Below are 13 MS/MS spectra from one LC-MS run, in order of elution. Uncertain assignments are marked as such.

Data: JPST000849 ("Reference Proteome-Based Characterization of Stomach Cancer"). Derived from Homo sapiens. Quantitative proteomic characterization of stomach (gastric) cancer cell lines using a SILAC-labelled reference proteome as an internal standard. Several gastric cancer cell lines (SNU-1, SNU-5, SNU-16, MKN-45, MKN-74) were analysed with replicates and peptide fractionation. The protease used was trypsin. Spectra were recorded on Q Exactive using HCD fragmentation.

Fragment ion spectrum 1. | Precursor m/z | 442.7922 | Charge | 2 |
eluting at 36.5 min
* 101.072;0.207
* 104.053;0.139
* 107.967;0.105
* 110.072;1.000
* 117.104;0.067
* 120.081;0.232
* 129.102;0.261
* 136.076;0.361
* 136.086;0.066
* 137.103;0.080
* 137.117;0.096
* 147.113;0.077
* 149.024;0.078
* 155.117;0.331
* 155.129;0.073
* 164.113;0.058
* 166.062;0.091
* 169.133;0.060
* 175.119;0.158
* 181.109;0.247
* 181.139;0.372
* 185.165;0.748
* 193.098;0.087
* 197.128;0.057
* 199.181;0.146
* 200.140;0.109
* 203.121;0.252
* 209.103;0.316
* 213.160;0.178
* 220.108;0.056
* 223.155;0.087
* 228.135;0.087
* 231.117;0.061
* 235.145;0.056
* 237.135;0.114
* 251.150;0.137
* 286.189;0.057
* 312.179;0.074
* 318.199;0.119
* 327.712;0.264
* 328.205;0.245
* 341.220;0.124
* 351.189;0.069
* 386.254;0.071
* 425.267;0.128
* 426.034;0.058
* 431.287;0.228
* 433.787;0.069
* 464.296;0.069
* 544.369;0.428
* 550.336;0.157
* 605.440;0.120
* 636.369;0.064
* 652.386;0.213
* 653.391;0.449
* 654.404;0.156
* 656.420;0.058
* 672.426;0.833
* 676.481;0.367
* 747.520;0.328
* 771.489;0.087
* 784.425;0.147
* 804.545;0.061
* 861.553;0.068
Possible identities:
1) LVQILHR[Label:13C(6)] (confidence 0.99)
Calculated mass: 883.5699 Da
Share of listed intensity explained: 41%
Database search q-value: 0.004
Assigned peaks: 101.072 is Imm-Q | 110.072 is Imm-H | 164.113 is y1-NH3 | 181.139 is y1 | 185.165 is a2 | 213.160 is b2 | 318.199 is y2 | 328.205 is y5-NH3^2 | 341.220 is b3 | 386.254 is y6^2 | 431.287 is y3 | 433.787 is precursor-H2O^2 | 544.369 is y4 | 672.426 is y5 | 771.489 is y6

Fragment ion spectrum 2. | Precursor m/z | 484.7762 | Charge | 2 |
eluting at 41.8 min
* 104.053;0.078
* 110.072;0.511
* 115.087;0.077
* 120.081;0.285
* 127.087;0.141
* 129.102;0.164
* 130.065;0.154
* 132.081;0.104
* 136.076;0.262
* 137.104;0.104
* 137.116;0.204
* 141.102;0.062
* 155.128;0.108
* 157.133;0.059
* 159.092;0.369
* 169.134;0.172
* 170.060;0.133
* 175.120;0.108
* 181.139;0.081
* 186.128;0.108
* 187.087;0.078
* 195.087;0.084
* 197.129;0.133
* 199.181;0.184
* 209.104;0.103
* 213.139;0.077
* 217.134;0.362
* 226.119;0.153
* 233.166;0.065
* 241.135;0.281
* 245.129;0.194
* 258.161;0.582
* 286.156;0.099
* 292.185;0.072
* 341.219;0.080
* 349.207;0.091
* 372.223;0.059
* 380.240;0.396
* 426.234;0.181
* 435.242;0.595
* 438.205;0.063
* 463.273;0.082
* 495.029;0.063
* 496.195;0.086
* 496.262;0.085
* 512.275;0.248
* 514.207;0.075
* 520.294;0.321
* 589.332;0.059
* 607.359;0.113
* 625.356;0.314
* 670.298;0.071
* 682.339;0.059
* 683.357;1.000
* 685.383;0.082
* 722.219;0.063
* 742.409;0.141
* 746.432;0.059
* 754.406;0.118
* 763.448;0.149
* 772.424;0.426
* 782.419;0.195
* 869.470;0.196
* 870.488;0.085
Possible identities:
1) VPFIYGHK[Label:13C(6)15N(2)] (confidence 0.99)
Calculated mass: 967.5371 Da
Share of listed intensity explained: 32%
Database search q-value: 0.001
Assigned peaks: 110.072 is Imm-H | 120.081 is Imm-F | 136.076 is Imm-Y | 137.116 is y1-H2O | 155.128 is y1 | 169.134 is a2 | 197.129 is b2 | 292.185 is y2 | 349.207 is y3 | 435.242 is y7^2 | 512.275 is y4 | 625.356 is y5 | 772.424 is y6 | 869.470 is y7

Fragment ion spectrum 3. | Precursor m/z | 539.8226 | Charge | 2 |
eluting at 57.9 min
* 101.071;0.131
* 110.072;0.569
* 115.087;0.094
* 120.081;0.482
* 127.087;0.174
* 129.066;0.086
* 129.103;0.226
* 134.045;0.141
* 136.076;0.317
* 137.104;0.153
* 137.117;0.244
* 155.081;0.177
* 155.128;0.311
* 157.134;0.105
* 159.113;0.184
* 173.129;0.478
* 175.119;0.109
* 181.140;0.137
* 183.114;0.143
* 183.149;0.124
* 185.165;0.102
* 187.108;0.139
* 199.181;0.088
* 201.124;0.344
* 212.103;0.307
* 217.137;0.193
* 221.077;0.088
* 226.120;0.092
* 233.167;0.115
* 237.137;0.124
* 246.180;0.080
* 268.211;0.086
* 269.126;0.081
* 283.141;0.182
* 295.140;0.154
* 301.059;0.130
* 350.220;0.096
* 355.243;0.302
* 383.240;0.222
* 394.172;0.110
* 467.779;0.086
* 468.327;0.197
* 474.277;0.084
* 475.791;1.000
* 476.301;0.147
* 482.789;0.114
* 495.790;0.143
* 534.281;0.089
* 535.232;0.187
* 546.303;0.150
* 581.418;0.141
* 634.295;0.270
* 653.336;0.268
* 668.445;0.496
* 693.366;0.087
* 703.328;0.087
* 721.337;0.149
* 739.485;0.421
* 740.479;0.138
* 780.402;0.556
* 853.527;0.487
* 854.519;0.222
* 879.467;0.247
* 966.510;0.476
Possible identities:
1) AGPNASIISLK[Label:13C(6)15N(2)] (confidence 0.99)
Calculated mass: 1077.6274 Da
Share of listed intensity explained: 33%
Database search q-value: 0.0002
Assigned peaks: 101.071 is a2 | 129.066 is b2 | 137.117 is y1-H2O | 155.128 is y1 | 226.120 is b3 | 268.211 is y2 | 269.126 is int(GPN) | 283.141 is int(PNA) | 355.243 is y3 | 394.172 is b5-NH3 | 468.327 is y4 | 475.791 is y9^2 | 495.790 is y10-NH3^2 | 581.418 is y5 | 668.445 is y6 | 739.485 is y7 | 853.527 is y8

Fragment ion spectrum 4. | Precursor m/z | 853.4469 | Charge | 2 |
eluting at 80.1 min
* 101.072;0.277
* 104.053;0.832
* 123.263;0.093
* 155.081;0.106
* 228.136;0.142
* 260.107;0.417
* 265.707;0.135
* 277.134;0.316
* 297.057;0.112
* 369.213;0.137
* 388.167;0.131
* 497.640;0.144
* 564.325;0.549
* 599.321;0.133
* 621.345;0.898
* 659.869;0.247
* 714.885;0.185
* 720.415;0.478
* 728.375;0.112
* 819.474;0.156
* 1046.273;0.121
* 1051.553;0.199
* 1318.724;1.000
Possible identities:
1) AGMQPGLTMVVGPPGTGK[Label:13C(6)15N(2)] (confidence 0.90)
Calculated mass: 1704.8782 Da
Share of listed intensity explained: 80%
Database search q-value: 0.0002
Assigned peaks: 101.072 is a2 | 104.053 is Imm-M | 155.081 is int(PG) | 260.107 is b3 | 369.213 is int(PGLT) | 388.167 is b4 | 564.325 is y6 | 599.321 is int(PGLTMV) | 621.345 is y7 | 659.869 is y14^2 | 714.885 is y15-H2O^2 | 720.415 is y8 | 819.474 is y9 | 1318.724 is y14

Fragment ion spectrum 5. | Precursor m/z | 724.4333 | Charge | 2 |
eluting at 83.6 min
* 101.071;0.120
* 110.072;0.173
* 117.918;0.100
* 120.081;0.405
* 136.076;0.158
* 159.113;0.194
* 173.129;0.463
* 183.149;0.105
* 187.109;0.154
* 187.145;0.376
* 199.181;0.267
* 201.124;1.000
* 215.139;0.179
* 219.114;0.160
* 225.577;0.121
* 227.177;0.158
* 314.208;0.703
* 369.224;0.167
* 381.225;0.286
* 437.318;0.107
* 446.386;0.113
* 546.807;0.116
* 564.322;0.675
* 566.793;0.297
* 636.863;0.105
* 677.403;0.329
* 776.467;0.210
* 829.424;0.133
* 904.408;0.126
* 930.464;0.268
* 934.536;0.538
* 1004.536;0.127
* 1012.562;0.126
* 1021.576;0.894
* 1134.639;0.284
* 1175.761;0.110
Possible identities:
1) SIILSGTVLPSAQR[Label:13C(6)] (confidence 0.50)
2) SILLSGTVLPSAQR[Label:13C(6)] (confidence 0.50)
Assigned peaks (best match): 101.071 is Imm-Q | 173.129 is a2 | 199.181 is int(II-CO) | 201.124 is b2 | 227.177 is int(II) | 314.208 is b3 | 564.322 is y5 | 677.403 is y6 | 776.467 is y7 | 934.536 is y9 | 1004.536 is y10-NH3 | 1021.576 is y10 | 1134.639 is y11

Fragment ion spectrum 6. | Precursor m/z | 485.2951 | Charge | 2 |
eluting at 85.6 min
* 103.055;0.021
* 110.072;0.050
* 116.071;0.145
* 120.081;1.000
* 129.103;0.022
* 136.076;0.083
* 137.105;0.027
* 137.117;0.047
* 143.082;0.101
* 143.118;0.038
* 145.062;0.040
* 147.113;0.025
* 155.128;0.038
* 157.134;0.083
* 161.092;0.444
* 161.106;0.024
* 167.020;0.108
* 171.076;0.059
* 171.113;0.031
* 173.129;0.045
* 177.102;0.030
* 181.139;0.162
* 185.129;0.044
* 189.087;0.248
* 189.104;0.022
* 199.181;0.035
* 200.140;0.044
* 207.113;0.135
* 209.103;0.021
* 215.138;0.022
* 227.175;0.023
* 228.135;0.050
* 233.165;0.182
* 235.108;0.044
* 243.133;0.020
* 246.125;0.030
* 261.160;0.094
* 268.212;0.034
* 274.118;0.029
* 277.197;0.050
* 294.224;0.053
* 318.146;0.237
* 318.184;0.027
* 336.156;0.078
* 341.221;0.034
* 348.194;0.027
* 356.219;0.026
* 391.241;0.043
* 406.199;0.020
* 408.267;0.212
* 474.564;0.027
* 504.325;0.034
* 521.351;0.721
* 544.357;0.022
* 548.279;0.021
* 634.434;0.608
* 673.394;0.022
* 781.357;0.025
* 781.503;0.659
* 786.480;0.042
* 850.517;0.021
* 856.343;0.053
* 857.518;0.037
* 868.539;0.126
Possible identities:
1) TSFLLNLR[Label:13C(6)] (confidence 0.99)
Calculated mass: 968.5750 Da
Share of listed intensity explained: 78%
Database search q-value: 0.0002
Assigned peaks: 120.081 is Imm-F | 161.092 is a2 | 171.076 is b2-H2O | 181.139 is y1 | 189.087 is b2 | 199.181 is int(LL-CO) | 200.140 is int(LN-CO) | 207.113 is int(SF-CO) | 227.175 is int(LL) | 228.135 is int(LN) | 233.165 is int(FL-CO) | 235.108 is int(SF) | 261.160 is int(FL) | 277.197 is y2-NH3 | 294.224 is y2 | 318.146 is b3-H2O | 336.156 is b3 | 341.221 is int(LLN) | 348.194 is int(SFL) | 391.241 is y3-NH3 | 408.267 is y3 | 504.325 is y4-NH3 | 521.351 is y4 | 634.434 is y5 | 781.503 is y6 | 850.517 is y7-H2O | 868.539 is y7

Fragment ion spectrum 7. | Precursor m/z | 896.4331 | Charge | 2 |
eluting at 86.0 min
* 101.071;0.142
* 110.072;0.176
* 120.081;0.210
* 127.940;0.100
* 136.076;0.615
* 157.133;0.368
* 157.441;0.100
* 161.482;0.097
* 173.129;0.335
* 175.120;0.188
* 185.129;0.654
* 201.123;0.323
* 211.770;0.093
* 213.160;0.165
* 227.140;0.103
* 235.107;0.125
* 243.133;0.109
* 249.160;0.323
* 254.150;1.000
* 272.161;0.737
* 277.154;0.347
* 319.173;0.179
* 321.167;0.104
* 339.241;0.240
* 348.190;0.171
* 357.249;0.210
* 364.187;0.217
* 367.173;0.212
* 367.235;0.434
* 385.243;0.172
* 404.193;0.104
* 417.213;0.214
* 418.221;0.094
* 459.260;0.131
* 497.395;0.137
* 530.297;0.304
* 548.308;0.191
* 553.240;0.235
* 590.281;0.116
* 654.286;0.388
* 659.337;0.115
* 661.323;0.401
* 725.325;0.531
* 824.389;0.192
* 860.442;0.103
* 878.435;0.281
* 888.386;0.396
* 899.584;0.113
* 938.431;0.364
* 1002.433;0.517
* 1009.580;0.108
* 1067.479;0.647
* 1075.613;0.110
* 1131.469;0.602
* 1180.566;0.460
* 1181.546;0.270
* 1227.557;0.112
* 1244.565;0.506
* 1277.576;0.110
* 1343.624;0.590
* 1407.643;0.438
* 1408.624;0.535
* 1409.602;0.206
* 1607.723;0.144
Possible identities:
1) ALSIYLENYATSM[Oxidation]GSR (confidence 0.99)
Calculated mass: 1790.8509 Da
Share of listed intensity explained: 74%
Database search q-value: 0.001
Assigned peaks: 136.076 is Imm-Y | 157.133 is a2 | 173.129 is int(LS-CO) | 175.120 is y1 | 185.129 is b2 | 201.123 is int(LS) | 235.107 is int(YA) | 243.133 is int(LE) | 249.160 is int(IY-CO) | 254.150 is b3-H2O | 272.161 is b3 | 277.154 is int(IY) | 319.173 is y3 | 357.249 is a4 | 364.187 is int(SIY) | 367.235 is b4-H2O | 385.243 is b4 | 530.297 is b5-H2O | 548.308 is b5 | 553.240 is y5 | 654.286 is y6 | 661.323 is y7-CH4SO | 725.325 is y7 | 824.389 is y8-CH4SO | 888.386 is y8 | 938.431 is y9-CH4SO | 1002.433 is y9 | 1067.479 is y10-CH4SO | 1131.469 is y10 | 1180.566 is y11-CH4SO | 1244.565 is y11 | 1343.624 is y12-CH4SO | 1407.643 is y12 | 1607.723 is y14

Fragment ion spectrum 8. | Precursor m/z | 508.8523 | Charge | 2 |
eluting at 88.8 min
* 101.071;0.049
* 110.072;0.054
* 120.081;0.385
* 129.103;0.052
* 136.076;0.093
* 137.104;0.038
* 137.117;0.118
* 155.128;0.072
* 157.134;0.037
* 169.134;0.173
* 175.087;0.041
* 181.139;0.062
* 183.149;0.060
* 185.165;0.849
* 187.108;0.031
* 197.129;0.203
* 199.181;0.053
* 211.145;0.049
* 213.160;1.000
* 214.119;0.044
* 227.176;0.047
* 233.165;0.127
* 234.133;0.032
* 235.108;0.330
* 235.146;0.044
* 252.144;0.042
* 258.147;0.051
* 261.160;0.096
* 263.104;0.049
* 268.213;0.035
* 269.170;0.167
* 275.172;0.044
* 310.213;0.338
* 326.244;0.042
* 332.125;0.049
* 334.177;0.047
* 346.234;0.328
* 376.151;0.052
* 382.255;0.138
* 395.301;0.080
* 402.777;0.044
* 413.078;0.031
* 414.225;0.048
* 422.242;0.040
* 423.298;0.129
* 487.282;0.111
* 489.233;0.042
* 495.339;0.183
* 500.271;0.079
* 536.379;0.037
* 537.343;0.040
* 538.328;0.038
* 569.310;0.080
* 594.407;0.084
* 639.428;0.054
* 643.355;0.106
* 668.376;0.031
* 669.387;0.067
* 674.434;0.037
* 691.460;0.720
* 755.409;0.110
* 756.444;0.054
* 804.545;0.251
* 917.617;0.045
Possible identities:
1) VLLPVLLNK[Label:13C(6)15N(2)] (confidence 0.99)
Calculated mass: 1015.6885 Da
Share of listed intensity explained: 65%
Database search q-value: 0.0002
Assigned peaks: 137.117 is y1-H2O | 155.128 is y1 | 169.134 is int(PV-CO) | 183.149 is int(LP-CO) | 185.165 is a2 | 197.129 is int(PV) | 199.181 is int(LL-CO) | 211.145 is int(LP) | 213.160 is b2 | 227.176 is int(LL) | 252.144 is y2-NH3 | 269.170 is y2 | 310.213 is int(LPV) | 326.244 is b3 | 346.234 is y6^2 | 382.255 is y3 | 395.301 is a4 | 402.777 is y7^2 | 423.298 is b4 | 495.339 is y4 | 537.343 is int(PVLLN) | 594.407 is y5 | 674.434 is y6-NH3 | 691.460 is y6 | 804.545 is y7

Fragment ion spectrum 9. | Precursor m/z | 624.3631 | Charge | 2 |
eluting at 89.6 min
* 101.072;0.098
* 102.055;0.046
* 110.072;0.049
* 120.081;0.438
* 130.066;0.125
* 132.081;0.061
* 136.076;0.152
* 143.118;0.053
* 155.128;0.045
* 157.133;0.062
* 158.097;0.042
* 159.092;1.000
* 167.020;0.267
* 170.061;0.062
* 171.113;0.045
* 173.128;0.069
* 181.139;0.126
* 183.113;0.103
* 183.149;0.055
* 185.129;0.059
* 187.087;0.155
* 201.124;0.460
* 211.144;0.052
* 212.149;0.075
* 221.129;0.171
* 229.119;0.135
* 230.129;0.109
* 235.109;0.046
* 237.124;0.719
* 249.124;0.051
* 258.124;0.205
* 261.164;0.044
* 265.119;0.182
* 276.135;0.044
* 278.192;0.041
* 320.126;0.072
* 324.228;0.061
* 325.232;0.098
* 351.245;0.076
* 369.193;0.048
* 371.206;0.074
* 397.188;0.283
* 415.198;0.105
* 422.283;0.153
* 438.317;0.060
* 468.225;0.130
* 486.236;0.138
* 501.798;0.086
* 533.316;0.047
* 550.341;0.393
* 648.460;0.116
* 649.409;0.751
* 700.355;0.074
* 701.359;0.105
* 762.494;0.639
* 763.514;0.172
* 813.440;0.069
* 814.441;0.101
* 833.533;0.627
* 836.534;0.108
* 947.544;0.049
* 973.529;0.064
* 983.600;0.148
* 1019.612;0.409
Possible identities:
1) EVWALVQAGIR[Label:13C(6)] (confidence 0.99)
Calculated mass: 1246.7129 Da
Share of listed intensity explained: 59%
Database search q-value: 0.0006
Assigned peaks: 101.072 is Imm-Q | 102.055 is a1 | 143.118 is int(GI-CO) | 157.133 is int(AL-CO) | 159.092 is Imm-W | 171.113 is int(GI) | 181.139 is y1 | 185.129 is int(AL) | 201.124 is a2 | 229.119 is b2 | 230.129 is int(WA-CO) | 258.124 is int(WA) | 351.245 is y3 | 371.206 is int(WAL) | 397.188 is b3-H2O | 415.198 is b3 | 422.283 is y4 | 468.225 is b4-H2O | 486.236 is b4 | 501.798 is y9-NH3^2 | 533.316 is y5-NH3 | 550.341 is y5 | 649.409 is y6 | 762.494 is y7 | 833.533 is y8 | 1019.612 is y9

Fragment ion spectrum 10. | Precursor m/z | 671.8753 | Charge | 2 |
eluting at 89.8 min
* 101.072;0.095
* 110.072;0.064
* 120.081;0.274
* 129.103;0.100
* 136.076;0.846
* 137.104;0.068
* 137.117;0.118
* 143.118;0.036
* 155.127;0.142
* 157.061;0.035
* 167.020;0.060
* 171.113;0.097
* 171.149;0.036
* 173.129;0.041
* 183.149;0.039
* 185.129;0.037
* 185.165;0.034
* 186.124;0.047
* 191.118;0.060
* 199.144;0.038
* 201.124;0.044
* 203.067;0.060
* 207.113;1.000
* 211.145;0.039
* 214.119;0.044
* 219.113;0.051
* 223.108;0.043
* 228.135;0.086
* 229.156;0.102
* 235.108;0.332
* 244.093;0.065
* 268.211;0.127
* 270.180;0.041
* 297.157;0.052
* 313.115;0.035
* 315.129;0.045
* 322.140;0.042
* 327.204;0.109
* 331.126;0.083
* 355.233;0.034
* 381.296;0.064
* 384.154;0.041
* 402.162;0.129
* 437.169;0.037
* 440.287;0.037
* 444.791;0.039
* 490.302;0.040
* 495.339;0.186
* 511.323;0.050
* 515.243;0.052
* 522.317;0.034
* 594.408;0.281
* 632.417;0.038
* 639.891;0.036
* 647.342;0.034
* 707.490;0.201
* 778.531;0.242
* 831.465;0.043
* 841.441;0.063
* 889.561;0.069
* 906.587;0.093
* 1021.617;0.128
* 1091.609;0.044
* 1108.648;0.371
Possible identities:
1) AYSDQAIVNLLK[Label:13C(6)15N(2)] (confidence 0.99)
Calculated mass: 1341.7384 Da
Share of listed intensity explained: 73%
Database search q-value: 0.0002
Assigned peaks: 101.072 is Imm-Q | 136.076 is Imm-Y | 137.117 is y1-H2O | 155.127 is y1 | 185.129 is int(AI) | 186.124 is int(VN-CO) | 203.067 is int(SD) | 207.113 is a2 | 214.119 is int(VN) | 228.135 is int(NL) | 235.108 is b2 | 244.093 is int(DQ) | 268.211 is y2 | 313.115 is int(SDQ-H2O) | 315.129 is int(DQA) | 322.140 is b3 | 327.204 is int(IVN) | 331.126 is int(SDQ) | 381.296 is y3 | 402.162 is int(SDQA) | 437.169 is b4 | 440.287 is int(IVNL) | 495.339 is y4 | 594.408 is y5 | 707.490 is y6 | 778.531 is y7 | 889.561 is y8-NH3 | 906.587 is y8 | 1021.617 is y9 | 1108.648 is y10

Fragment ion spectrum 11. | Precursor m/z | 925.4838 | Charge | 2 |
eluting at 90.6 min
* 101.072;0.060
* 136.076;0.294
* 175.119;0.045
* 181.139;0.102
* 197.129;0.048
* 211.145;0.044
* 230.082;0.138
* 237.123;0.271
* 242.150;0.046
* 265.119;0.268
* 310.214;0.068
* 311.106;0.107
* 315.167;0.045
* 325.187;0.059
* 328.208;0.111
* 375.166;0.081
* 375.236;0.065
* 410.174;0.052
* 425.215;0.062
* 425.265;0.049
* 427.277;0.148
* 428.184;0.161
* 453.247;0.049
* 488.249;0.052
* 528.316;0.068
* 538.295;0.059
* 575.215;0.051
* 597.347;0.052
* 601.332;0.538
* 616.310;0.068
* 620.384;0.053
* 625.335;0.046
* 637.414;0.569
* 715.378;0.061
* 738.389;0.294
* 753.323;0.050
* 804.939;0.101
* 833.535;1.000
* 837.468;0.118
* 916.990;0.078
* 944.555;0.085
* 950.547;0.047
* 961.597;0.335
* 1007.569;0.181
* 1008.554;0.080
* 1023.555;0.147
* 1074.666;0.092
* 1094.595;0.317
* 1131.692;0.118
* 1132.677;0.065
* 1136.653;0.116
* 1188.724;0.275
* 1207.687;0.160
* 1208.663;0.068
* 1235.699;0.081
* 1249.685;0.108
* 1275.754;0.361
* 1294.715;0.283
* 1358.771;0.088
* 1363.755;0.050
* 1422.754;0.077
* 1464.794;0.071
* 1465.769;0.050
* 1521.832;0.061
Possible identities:
1) TYYM[Oxidation]SGGLQPVPIVFR[Label:13C(6)] (confidence 0.99)
Calculated mass: 1848.9540 Da
Share of listed intensity explained: 52%
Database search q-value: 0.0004
Assigned peaks: 101.072 is Imm-Q | 136.076 is Imm-Y | 181.139 is y1 | 197.129 is int(PV) | 211.145 is int(PI) | 237.123 is a2 | 242.150 is int(LQ) | 265.119 is b2 | 310.214 is int(VPI) | 311.106 is int(YM[Oxidation]) | 315.167 is int(SGGL) | 325.187 is int(QPV) | 328.208 is y2 | 410.174 is b3-H2O | 427.277 is y3 | 428.184 is b3 | 575.215 is b4 | 620.384 is y5-NH3 | 637.414 is y5 | 833.535 is y7 | 961.597 is y8 | 1131.692 is y10 | 1188.724 is y11 | 1275.754 is y12

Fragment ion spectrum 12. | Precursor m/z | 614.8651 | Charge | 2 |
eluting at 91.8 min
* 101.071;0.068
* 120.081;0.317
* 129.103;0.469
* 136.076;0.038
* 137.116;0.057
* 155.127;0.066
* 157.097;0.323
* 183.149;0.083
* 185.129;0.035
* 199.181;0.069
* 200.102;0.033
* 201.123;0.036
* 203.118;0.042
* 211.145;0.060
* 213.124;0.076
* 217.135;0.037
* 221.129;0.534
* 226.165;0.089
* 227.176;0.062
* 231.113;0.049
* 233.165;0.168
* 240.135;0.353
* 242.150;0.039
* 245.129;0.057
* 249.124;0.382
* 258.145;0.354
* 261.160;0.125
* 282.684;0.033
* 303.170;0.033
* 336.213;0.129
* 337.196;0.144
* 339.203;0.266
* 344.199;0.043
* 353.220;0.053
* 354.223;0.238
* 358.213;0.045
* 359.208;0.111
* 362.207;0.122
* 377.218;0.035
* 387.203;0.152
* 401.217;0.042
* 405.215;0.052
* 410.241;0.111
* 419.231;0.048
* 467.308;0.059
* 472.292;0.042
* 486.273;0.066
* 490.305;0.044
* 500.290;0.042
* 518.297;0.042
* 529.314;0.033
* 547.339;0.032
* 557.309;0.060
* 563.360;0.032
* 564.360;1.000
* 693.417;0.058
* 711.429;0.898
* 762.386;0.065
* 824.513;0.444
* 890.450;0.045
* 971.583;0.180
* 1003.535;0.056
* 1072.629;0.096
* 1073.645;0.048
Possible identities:
1) GVTFLFPIQAK[Label:13C(6)15N(2)] (confidence 0.99)
Calculated mass: 1227.7107 Da
Share of listed intensity explained: 88%
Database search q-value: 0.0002
Assigned peaks: 101.071 is Imm-Q | 120.081 is Imm-F | 129.103 is a2 | 137.116 is y1-H2O | 155.127 is y1 | 157.097 is b2 | 183.149 is int(PI-CO) | 200.102 is int(QA) | 201.123 is int(VT) | 211.145 is int(PI) | 217.135 is int(FP-CO) | 221.129 is int(TF-CO) | 226.165 is y2 | 231.113 is int(TF-H2O) | 233.165 is int(FL-CO) | 240.135 is b3-H2O | 242.150 is int(IQ) | 245.129 is int(FP) | 249.124 is int(TF) | 258.145 is b3 | 261.160 is int(FL) | 282.684 is y5^2 | 336.213 is y3-H2O | 337.196 is y3-NH3 | 339.203 is int(PIQ) | 344.199 is int(TFL-H2O) | 354.223 is y3 | 358.213 is int(LFP) | 362.207 is int(TFL) | 377.218 is a4 | 387.203 is b4-H2O | 405.215 is b4 | 410.241 is int(PIQA) | 467.308 is y4 | 486.273 is int(FPIQ) | 490.305 is a5 | 500.290 is b5-H2O | 518.297 is b5 | 547.339 is y5-NH3 | 564.360 is y5 | 711.429 is y6 | 824.513 is y7 | 971.583 is y8 | 1072.629 is y9

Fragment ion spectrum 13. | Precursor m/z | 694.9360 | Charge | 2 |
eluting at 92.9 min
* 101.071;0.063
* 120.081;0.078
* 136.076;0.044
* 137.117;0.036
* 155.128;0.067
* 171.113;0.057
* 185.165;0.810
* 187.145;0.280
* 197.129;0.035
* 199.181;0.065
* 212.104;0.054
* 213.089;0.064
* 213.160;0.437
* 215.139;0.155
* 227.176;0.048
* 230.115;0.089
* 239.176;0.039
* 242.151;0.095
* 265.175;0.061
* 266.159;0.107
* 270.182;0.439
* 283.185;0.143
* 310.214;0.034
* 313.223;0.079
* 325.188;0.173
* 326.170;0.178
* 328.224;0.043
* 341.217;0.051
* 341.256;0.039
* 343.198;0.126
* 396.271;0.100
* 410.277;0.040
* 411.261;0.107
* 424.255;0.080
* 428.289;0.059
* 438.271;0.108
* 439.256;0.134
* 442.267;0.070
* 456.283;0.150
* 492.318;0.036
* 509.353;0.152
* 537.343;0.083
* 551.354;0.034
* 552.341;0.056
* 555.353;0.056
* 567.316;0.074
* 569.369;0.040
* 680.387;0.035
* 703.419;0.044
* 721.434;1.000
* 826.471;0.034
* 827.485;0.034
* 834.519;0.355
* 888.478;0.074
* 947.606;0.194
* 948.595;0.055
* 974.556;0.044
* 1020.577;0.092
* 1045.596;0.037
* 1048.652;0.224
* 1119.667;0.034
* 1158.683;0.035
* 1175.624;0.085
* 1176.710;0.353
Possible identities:
1) VLGATLLPDLIQK[Label:13C(6)15N(2)] (confidence 0.99)
Calculated mass: 1387.8530 Da
Share of listed intensity explained: 81%
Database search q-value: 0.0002
Assigned peaks: 101.071 is Imm-Q | 137.117 is y1-H2O | 155.128 is y1 | 171.113 is int(LG) | 185.165 is a2 | 187.145 is int(TL-CO) | 197.129 is int(TL-H2O) | 199.181 is int(LL-CO) | 212.104 is int(GAT-H2O) | 213.089 is int(PD) | 213.160 is b2 | 215.139 is int(TL) | 227.176 is int(LL) | 230.115 is int(GAT) | 242.151 is int(IQ) | 265.175 is y2-H2O | 266.159 is y2-NH3 | 270.182 is b3 | 283.185 is y2 | 310.214 is int(TLL-H2O) | 313.223 is a4 | 326.170 is int(LPD) | 328.224 is int(TLL) | 341.217 is b4 | 343.198 is int(LGAT) | 396.271 is y3 | 424.255 is b5-H2O | 439.256 is int(LLPD) | 442.267 is b5 | 509.353 is y4 | 537.343 is b6-H2O | 555.353 is b6 | 567.316 is int(PDLIQ) | 703.419 is y6-H2O | 721.434 is y6 | 834.519 is y7 | 947.606 is y8 | 1048.652 is y9 | 1176.710 is y11